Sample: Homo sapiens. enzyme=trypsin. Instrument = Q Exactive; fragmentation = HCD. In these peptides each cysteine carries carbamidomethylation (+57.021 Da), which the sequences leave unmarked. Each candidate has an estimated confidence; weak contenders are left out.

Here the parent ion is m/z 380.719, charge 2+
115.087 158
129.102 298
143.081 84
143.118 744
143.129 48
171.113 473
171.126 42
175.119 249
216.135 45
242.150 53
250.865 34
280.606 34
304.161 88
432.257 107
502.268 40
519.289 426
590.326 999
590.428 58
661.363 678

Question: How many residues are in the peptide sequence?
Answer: Its length is 7 residues.

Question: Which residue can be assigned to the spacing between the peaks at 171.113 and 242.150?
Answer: It works out to 71.037, which fits alanine (A) (residue mass 71.037).

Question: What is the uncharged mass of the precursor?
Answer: The expression (m/z − 1.00728) × 2 evaluates to 759.423 Da.

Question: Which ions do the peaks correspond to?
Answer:
y1	175.119
y2	304.161
y3	432.257
y4	519.289
y5	590.326
y6	661.363
b2	171.113
b3	242.150
a2	143.118
int AA-CO	115.087
int AA	143.081
int SK	216.135

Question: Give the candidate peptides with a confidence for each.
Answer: VAASKER (99%)

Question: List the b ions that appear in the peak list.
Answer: b2 and b3.

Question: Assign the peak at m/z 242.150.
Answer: m/z 242.150 is assigned as b3, that is, the first 3 residues (VAA), charge 1+.